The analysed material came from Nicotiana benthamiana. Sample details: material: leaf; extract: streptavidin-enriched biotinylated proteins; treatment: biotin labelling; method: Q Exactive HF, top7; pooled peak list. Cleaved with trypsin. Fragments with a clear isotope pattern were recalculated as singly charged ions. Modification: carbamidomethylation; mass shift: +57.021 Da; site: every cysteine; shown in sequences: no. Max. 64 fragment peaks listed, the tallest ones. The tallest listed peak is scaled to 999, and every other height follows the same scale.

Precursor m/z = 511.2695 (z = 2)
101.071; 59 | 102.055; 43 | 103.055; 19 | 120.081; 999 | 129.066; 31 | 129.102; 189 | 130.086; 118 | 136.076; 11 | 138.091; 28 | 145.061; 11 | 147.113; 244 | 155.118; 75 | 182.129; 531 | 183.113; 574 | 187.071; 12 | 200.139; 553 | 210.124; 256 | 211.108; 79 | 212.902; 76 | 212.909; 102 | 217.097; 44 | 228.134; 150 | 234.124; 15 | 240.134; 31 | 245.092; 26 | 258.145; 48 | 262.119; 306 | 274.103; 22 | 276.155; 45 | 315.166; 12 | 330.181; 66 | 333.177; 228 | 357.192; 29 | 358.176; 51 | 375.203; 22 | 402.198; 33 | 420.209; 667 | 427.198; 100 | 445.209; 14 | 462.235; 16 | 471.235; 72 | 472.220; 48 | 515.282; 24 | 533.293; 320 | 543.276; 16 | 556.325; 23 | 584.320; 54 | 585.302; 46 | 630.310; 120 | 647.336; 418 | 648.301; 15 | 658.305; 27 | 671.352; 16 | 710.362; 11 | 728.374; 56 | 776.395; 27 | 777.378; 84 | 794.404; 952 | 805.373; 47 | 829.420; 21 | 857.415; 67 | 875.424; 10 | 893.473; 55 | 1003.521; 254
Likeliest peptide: QVFNISGEK
ID confidence: 99%
Mass error: +0.4 ppm
Backbone bonds with an ion: 8 of 8
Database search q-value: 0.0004
Order taken from the database: none
Identified fragments: {"101.071": "a1", "102.055": "imm E", "120.081": "imm F", "129.102": "y1-H2O", "130.086": "y1-NH3", "145.061": "SG internal", "147.113": "y1", "187.071": "GE internal", "200.139": "a2", "210.124": "b2-H2O", "211.108": "b2-NH3", "228.134": "b2", "234.124": "FN-CO internal", "258.145": "y2-H2O", "262.119": "FN internal", "274.103": "SGE internal", "276.155": "y2", "315.166": "y3-H2O", "333.177": "y3", "357.192": "b3-H2O", "358.176": "b3-NH3", "375.203": "b3", "402.198": "y4-H2O", "420.209": "y4", "462.235": "FNIS internal", "471.235": "b4-H2O", "472.220": "b4-NH3", "515.282": "y5-H2O", "533.293": "y5", "584.320": "b5-H2O", "585.302": "b5-NH3", "630.310": "y6-NH3", "647.336": "y6", "671.352": "b6-H2O", "728.374": "b7-H2O", "776.395": "y7-H2O", "777.378": "y7-NH3", "794.404": "y7", "857.415": "b8-H2O", "875.424": "b8", "893.473": "y8"}